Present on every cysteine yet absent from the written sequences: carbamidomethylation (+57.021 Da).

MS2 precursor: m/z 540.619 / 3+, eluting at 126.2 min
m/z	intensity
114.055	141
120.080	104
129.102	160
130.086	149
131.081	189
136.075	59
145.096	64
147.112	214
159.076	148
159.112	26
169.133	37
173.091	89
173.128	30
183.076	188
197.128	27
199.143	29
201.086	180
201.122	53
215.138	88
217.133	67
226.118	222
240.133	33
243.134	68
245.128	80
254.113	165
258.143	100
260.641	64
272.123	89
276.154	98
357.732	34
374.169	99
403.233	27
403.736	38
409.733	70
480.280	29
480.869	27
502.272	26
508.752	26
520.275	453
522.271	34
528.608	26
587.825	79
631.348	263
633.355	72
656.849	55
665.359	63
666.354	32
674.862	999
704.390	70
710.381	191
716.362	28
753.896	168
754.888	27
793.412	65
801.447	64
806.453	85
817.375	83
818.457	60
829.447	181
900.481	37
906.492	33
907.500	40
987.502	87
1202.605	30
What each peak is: y1 147.112 | y2 276.154 | y4 520.275 | y4²⁺ 260.641 | y5 633.355 | y6 704.390 | y11²⁺ 587.825 | y12²⁺ 631.348 | y13²⁺ 674.862 | y14²⁺ 710.381 | y15²⁺ 753.896 | b1 114.055 | b2 201.086 | b3 272.123 | b9 817.375 | y1-H2O 129.102 | y1-NH3 130.086 | y2-H2O 258.143 | y13-NH3²⁺ 666.354 | b2-H2O 183.076 | b3-H2O 254.113 | a2 173.091 | internal SA-CO 131.081 | internal SA 159.076 | internal PF-CO 217.133 | internal PF 245.128 | internal PFE 374.169 | imm. F 120.080
Possible peptides:
* (+42.01)-ASASSSRAGVALPFEK: 0.99
Modified residues: acetylation on the N-terminus
Calculated monoisotopic mass: 1618.8315 Da
Matched intensity: 71%
Bond coverage: 11 of 15
Protein match: NEDD4-like E3 ubiquitin-protein ligase WWP2 (WWP2, O00308)
Protein positions: 2-17
Organism: Homo sapiens
Observed mass: 1618.835 Da

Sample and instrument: Origin (species): Homo sapiens. Experimental condition: material: colorectal tissue, microdissected cells (FFPE); clinical group: normal mucosa. Protein digestion was performed with trypsin. Fragmented by HCD.